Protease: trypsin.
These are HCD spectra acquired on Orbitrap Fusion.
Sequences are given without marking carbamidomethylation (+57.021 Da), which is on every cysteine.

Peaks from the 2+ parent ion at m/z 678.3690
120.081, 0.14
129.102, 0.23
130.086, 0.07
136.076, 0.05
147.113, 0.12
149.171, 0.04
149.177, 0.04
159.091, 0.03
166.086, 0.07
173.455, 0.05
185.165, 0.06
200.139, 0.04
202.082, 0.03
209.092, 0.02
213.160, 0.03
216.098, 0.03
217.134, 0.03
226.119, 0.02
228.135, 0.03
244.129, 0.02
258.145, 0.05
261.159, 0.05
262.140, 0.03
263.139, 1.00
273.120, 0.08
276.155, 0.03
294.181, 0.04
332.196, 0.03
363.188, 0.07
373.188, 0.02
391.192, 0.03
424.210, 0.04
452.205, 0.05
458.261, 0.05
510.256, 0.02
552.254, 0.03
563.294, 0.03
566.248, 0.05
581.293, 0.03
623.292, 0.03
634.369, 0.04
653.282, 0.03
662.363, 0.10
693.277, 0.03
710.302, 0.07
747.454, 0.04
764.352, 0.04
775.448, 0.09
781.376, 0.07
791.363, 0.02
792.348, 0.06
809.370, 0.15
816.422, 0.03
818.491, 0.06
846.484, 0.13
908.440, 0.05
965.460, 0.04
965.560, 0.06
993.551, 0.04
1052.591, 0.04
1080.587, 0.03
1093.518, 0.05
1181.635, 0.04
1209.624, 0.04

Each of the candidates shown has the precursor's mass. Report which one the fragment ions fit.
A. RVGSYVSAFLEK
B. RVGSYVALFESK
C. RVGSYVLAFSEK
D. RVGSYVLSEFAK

C, namely RVGSYVLAFSEK.

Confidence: confident
Assignments: 129.10 y1-H2O; 120.08 F immonium; 846.48 b8; 147.11 y1; 662.36 b6; 775.45 b7; 363.19 y3; 130.09 y1-NH3; 818.49 a8; 965.56 a9; 136.08 Y immonium; 258.15 y2-H2O; 993.55 b9; 634.37 a6; 747.45 a7; 1052.59 a10; 1209.62 b11; 1181.64 a11; 581.29 y5; 276.16 y2; 332.20 int LAF; 563.29 b5; 1080.59 b10; 510.26 y4; 226.12 int VGS-H2O; 244.13 int VGS